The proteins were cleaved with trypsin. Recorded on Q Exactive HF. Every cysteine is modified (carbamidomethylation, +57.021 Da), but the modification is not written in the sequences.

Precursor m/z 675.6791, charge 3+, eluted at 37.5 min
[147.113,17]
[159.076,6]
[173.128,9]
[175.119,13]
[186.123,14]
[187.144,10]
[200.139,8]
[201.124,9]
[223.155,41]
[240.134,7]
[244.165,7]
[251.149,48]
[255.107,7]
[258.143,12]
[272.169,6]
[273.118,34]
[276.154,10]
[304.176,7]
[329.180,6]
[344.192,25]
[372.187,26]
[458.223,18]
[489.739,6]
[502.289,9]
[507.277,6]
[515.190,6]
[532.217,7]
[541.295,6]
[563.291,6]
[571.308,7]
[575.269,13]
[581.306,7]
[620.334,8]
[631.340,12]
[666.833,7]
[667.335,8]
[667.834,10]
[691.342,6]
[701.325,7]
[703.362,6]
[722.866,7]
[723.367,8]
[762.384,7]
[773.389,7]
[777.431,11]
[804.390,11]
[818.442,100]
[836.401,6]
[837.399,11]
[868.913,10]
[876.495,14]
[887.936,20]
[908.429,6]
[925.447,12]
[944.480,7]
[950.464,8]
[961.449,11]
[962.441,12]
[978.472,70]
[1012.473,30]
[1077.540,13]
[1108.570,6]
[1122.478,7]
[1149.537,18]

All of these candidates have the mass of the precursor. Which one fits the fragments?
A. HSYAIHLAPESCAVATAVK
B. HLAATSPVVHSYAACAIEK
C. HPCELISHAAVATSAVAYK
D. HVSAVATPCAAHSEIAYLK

(B)
Matched b and y ions stand at 3 for A, 18 for B, 4 for C and 2 for D.

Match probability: 0.99
Matched peaks: 147.113 -> y1 | 223.155 -> a2 | 251.149 -> b2 | 258.143 -> y2-H2O | 276.154 -> y2 | 304.176 -> b3-H2O | 507.277 -> b10^2+ | 563.291 -> b6-H2O | 575.269 -> y10^2+ | 581.306 -> b6 | 667.834 -> b13^2+ | 691.342 -> y6 | 703.362 -> b14^2+ | 722.866 -> y13^2+ | 723.367 -> y13^2+ iso1 | 762.384 -> y7 | 777.431 -> b8 | 876.495 -> b9 | 887.936 -> y17^2+ | 908.429 -> y8-NH3 | 925.447 -> y8 | 944.480 -> y18^2+ | 1012.473 -> y9 | 1149.537 -> y10
Probable second peptide in the scan: ASNVCPTTQLMK (2+), giving 159.076 -> b2 | 273.118 -> b3 | 372.187 -> b4 | 532.217 -> b5 | 818.442 -> y7 | 978.472 -> y8 | 1077.540 -> y9